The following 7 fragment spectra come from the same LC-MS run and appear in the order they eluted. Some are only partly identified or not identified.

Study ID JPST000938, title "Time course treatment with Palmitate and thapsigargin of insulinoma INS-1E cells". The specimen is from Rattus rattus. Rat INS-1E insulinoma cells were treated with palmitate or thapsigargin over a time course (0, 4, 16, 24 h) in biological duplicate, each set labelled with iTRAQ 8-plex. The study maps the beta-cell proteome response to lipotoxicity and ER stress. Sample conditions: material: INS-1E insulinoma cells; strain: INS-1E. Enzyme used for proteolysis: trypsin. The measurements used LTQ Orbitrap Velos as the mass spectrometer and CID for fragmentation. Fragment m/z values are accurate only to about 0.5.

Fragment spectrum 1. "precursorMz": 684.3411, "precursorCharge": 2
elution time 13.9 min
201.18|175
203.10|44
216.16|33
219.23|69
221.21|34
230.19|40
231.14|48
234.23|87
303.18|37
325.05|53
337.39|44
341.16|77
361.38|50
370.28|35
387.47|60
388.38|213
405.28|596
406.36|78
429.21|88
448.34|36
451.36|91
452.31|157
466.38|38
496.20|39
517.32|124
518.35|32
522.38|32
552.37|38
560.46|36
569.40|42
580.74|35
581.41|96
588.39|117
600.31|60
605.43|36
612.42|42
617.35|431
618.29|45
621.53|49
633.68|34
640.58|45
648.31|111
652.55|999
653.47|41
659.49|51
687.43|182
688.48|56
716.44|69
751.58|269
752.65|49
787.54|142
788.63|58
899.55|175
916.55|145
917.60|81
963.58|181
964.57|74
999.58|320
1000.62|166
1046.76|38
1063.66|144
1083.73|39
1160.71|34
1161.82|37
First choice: (itraq8)-M(ox)EAVPDTER
Chance of being right: 0.99
Also possible: n/a
Peak identities:
m/z 405.28: y_3
m/z 617.35: y_5
m/z 716.44: y_6
m/z 787.54: y_7
m/z 916.55: y_8
m/z 452.31: b_1
m/z 581.41: b_2
m/z 652.55: b_3
m/z 751.58: b_4
m/z 963.58: b_6
m/z 388.38: y_3-NH3
m/z 600.31: y_5-NH3
m/z 899.55: y_8-NH3
m/z 1046.76: b_7-H2O
m/z 406.36: y_3 iso1
m/z 618.29: y_5 iso1
m/z 653.47: b_3 iso1
m/z 752.65: b_4 iso1
m/z 788.63: y_7 iso1
m/z 917.60: y_8 iso1
m/z 964.57: b_6 iso1

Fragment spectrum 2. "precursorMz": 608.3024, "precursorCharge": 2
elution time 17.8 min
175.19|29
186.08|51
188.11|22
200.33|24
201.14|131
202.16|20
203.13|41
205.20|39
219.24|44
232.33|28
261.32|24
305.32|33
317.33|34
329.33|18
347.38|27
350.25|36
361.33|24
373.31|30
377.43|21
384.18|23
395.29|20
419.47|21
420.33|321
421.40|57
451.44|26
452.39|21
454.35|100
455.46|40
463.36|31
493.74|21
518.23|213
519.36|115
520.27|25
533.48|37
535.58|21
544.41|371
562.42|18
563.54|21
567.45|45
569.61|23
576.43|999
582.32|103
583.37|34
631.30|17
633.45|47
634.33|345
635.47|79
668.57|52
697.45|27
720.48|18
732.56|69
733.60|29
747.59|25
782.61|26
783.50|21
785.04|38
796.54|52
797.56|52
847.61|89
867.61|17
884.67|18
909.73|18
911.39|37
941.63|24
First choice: (itraq8)-DVDIM(ox)M(ox)R
Chance of being right: 0.60
Also possible: something unlisted (0.40)
Peak identities:
m/z 175.19: y_1
m/z 582.32: y_4
m/z 420.33: b_1
m/z 519.36: b_2
m/z 634.33: b_3
m/z 747.59: b_4
m/z 421.40: b_1 iso1
m/z 520.27: b_2 iso1
m/z 583.37: y_4 iso1
m/z 635.47: b_3 iso1

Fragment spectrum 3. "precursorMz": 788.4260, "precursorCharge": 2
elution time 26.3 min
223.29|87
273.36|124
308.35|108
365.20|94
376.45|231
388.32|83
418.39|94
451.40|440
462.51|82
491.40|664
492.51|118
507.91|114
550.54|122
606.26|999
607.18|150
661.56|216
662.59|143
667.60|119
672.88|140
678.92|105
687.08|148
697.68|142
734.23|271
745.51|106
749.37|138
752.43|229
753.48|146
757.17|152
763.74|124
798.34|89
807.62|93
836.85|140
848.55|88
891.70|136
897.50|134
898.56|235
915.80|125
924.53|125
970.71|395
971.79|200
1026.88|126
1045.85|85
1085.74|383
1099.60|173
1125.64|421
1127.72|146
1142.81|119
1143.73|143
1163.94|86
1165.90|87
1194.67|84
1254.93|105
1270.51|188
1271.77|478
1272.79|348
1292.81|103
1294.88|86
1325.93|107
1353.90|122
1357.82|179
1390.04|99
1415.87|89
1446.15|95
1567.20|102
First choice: (itraq8)-ADDYEQVK(itraq8)
Chance of being right: 0.99
Also possible: n/a
Peak identities:
m/z 451.40: y_1
m/z 550.54: y_2
m/z 807.62: y_4
m/z 970.71: y_5
m/z 1085.74: y_6
m/z 376.45: b_1
m/z 491.40: b_2
m/z 606.26: b_3
m/z 898.56: b_5
m/z 1125.64: b_7
m/z 661.56: y_3-NH3
m/z 492.51: b_2 iso1
m/z 607.18: b_3 iso1
m/z 971.79: y_5 iso1

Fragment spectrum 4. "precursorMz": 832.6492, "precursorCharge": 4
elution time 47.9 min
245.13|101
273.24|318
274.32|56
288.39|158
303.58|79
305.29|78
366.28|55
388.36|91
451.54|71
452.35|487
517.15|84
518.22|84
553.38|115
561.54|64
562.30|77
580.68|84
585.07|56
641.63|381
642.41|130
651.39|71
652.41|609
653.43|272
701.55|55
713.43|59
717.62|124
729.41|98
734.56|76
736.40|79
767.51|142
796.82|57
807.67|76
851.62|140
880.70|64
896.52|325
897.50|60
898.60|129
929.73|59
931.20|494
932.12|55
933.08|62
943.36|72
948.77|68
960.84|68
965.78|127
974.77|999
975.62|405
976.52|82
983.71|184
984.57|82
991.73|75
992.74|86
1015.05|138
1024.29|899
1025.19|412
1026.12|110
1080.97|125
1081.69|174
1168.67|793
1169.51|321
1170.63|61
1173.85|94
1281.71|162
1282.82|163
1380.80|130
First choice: (itraq8)-M(ox)TVDESGQLVSC(cam)SM(ox)DDTVRYTNLTLR
Chance of being right: 0.99
Also possible: n/a
Peak identities:
m/z 288.39: y_2
m/z 717.62: y_6
m/z 880.70: y_7
m/z 807.67: y_13^2
m/z 931.20: y_15^2
m/z 974.77: y_16^2
m/z 1024.29: y_17^2
m/z 1080.97: y_18^2
m/z 452.35: b_1
m/z 553.38: b_2
m/z 652.41: b_3
m/z 767.51: b_4
m/z 896.52: b_5
m/z 983.71: b_6
m/z 1168.67: b_8
m/z 1281.71: b_9
m/z 641.63: b_9^2
m/z 1380.80: b_10
m/z 965.78: y_16-H2O^2
m/z 1015.05: y_17-H2O^2
m/z 653.43: b_3 iso1
m/z 897.50: b_5 iso1
m/z 984.57: b_6 iso1
m/z 1169.51: b_8 iso1
m/z 1282.82: b_9 iso1

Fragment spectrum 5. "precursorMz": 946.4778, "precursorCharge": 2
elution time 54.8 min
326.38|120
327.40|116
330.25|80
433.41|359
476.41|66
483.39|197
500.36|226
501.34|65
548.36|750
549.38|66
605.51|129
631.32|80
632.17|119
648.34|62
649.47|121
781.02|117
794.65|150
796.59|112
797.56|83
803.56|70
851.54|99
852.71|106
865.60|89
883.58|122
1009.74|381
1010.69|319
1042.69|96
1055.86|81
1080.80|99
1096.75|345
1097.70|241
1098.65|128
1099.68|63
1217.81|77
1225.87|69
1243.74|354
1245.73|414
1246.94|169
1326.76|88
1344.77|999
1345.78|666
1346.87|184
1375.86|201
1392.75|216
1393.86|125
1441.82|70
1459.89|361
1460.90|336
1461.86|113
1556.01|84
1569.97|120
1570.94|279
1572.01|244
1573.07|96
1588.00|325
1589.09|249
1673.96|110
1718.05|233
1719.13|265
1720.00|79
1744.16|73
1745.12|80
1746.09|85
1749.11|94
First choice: (itraq8)-QDTFSGTGFFPLDR
Chance of being right: 0.99
Also possible: n/a
Peak identities:
m/z 500.36: y_4
m/z 794.65: y_6
m/z 851.54: y_7
m/z 1009.74: y_9
m/z 1096.75: y_10
m/z 1243.74: y_11
m/z 1344.77: y_12
m/z 1459.89: y_13
m/z 433.41: b_1
m/z 548.36: b_2
m/z 649.47: b_3
m/z 796.59: b_4
m/z 883.58: b_5
m/z 1245.73: b_9
m/z 1392.75: b_10
m/z 1718.05: b_13
m/z 483.39: y_4-NH3
m/z 1225.87: y_11-H2O
m/z 1326.76: y_12-H2O
m/z 1441.82: y_13-H2O
m/z 631.32: b_3-H2O
m/z 865.60: b_5-H2O
m/z 1375.86: b_10-NH3
m/z 1217.81: a_9
m/z 501.34: y_4 iso1
m/z 549.38: b_2 iso1
m/z 1097.70: y_10 iso1
m/z 1345.78: y_12 iso1
m/z 1393.86: b_10 iso1
m/z 1460.90: y_13 iso1
m/z 1719.13: b_13 iso1

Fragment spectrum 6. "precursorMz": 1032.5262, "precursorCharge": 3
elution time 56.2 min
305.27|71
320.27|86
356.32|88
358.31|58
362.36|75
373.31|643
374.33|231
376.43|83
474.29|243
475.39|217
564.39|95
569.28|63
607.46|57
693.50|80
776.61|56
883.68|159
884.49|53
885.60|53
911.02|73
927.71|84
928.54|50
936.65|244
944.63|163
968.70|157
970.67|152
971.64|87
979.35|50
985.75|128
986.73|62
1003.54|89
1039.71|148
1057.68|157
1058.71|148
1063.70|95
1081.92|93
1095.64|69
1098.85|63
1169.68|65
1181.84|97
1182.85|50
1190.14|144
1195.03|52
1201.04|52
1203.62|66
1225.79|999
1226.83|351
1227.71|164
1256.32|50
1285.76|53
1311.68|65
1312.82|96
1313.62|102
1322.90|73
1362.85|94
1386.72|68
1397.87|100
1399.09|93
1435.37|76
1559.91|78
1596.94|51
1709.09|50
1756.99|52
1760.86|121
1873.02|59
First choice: (itraq8)-SSLQYSSPAPGGC(cam)GDQTLGDLLLTPTR
Chance of being right: 0.90
Also possible: n/a
Peak identities:
m/z 373.31: y_3
m/z 474.29: y_4
m/z 985.75: y_9
m/z 1098.85: y_10
m/z 1063.70: y_21^2
m/z 883.68: b_5
m/z 970.67: b_6
m/z 1057.68: b_7
m/z 1225.79: b_9
m/z 1322.90: b_10
m/z 1596.94: b_13
m/z 1311.68: b_23^2
m/z 356.32: y_3-NH3
m/z 968.70: y_9-NH3
m/z 1181.84: y_11-H2O
m/z 1756.99: y_17-NH3
m/z 1039.71: b_7-H2O
m/z 374.33: y_3 iso1
m/z 884.49: b_5 iso1
m/z 986.73: y_9 iso1
m/z 1226.83: b_9 iso1

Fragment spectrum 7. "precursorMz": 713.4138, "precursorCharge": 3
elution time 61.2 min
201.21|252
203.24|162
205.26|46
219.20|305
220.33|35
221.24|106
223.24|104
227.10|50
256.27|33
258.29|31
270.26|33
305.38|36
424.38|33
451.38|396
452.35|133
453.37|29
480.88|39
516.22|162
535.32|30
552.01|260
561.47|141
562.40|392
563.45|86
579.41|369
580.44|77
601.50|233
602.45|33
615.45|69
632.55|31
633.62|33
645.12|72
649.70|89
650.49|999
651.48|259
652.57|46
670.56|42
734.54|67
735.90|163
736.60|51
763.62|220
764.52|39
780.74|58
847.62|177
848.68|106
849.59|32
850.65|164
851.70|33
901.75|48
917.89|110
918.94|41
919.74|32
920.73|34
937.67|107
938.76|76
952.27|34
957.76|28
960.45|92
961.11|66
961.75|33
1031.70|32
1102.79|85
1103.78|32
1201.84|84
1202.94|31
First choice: (itraq8)-DDGAAILAAVSSIAQK(itraq8)
Chance of being right: 0.99
Also possible: n/a
Peak identities:
m/z 451.38: y_1
m/z 579.41: y_2
m/z 650.49: y_3
m/z 763.62: y_4
m/z 850.65: y_5
m/z 937.67: y_6
m/z 535.32: b_2
m/z 734.54: b_5
m/z 847.62: b_6
m/z 1031.70: b_8
m/z 516.22: b_8^2
m/z 1102.79: b_9
m/z 552.01: b_9^2
m/z 1201.84: b_10
m/z 601.50: b_10^2
m/z 645.12: b_11^2
m/z 780.74: b_14^2
m/z 561.47: y_2-H2O
m/z 562.40: y_2-NH3
m/z 632.55: y_3-H2O
m/z 735.90: b_13-H2O^2
m/z 452.35: y_1 iso1
m/z 563.45: y_2-NH3 iso1
m/z 580.44: y_2 iso1
m/z 651.48: y_3 iso1
m/z 764.52: y_4 iso1
m/z 848.68: b_6 iso1
m/z 851.70: y_5 iso1
m/z 938.76: y_6 iso1
m/z 1103.78: b_9 iso1
m/z 1202.94: b_10 iso1